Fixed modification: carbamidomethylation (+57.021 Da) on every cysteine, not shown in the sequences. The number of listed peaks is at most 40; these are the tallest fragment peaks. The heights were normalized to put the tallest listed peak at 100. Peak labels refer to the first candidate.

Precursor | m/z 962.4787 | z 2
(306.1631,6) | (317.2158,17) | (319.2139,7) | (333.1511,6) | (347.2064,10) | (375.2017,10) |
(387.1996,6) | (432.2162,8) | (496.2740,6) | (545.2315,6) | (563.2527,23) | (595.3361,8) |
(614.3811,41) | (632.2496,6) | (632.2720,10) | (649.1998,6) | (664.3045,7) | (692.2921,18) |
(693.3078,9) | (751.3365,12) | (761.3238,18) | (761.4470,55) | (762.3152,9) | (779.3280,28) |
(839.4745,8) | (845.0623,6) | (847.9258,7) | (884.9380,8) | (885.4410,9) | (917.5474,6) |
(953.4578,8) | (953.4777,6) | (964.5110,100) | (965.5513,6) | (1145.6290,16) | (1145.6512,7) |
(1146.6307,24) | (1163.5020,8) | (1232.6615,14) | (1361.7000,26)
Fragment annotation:
  317.22 y3
  333.15 internal GFAG
  347.21 a4
  375.20 b4
  432.22 b5
  563.25 b6
  614.38 y6
  664.30 a7
  692.29 b7
  751.34 a8
  761.32 b8-H2O
  761.45 y7
  779.33 b8
  917.55 y9
  953.48 prec-H2O++
  1145.63 y11
  1163.50 b12
  1232.66 y12
  1361.70 y13
Potential peptides:
* VGFAGMESPMGVFPTVLGK (near certain, 99%)
Chemical formula: C88H138N20O24S2
Precursor mass error: -10.7 ppm
Explained intensity: 56%
Bonds covered: 9 of 18
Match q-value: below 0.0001
Order not shown by the fragments: V1-A4, P9-M10, G11-V12, P14-V16, L17-K19

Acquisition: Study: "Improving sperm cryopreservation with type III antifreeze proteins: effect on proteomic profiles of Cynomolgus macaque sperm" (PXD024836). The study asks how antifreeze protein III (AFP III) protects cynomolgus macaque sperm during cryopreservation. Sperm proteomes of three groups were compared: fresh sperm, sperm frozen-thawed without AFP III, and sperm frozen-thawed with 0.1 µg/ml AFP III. The sample: organism: Macaca fascicularis; material: sperm. Proteolysis was carried out with trypsin. Data were collected on timsTOF Pro.